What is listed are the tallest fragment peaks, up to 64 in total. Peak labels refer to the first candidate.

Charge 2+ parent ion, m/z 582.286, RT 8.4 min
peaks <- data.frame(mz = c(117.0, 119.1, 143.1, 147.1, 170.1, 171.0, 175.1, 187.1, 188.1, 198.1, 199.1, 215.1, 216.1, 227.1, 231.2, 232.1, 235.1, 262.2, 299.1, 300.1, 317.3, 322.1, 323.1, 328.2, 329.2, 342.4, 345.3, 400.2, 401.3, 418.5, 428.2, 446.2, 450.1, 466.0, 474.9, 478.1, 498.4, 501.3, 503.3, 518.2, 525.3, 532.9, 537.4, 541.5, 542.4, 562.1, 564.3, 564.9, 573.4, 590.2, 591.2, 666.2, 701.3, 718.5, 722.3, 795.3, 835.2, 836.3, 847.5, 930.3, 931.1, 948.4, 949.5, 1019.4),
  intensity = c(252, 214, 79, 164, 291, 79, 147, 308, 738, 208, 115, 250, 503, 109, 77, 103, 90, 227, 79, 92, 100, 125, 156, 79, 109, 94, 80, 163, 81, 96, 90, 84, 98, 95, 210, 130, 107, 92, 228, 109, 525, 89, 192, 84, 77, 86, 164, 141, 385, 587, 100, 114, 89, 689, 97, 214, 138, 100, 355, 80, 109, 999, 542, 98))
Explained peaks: 175.1 = y1 +R; 345.3 = y3 +GI; 503.3 = y5 +GT; 590.2 = y6 +S; 718.5 = y7 +Q; 847.5 = y8 +E; 948.4 = y9 +T; 474.9 = y9++; 1019.4 = y10 +A; 216.1 = b2 +[+57.0215]-SA; 317.3 = b3 +T; 328.2 = y3-NH3; 198.1 = b2-H2O; 299.1 = b3-H2O; 428.2 = b4-H2O; 188.1 = a2; 446.2 = b4 or y4; 701.3 = y7-NH3 or b7-NH3; 573.4 = p-H2O++; 591.2 = y6 M+1; 949.5 = y9 M+1
Assignment: [+57.0215]-SATEQSGTGIR (confidence 0.80)

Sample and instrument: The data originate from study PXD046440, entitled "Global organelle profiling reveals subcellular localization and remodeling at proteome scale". The study covers Homo sapiens and Human coronavirus OC43. The sample: strain: HEK293; material: cells. Peptides were generated by digestion with trypsin. Instrument = Orbitrap Fusion Lumos; fragmentation = HCD. MS2 resolution: low (0.5 m/z tolerance).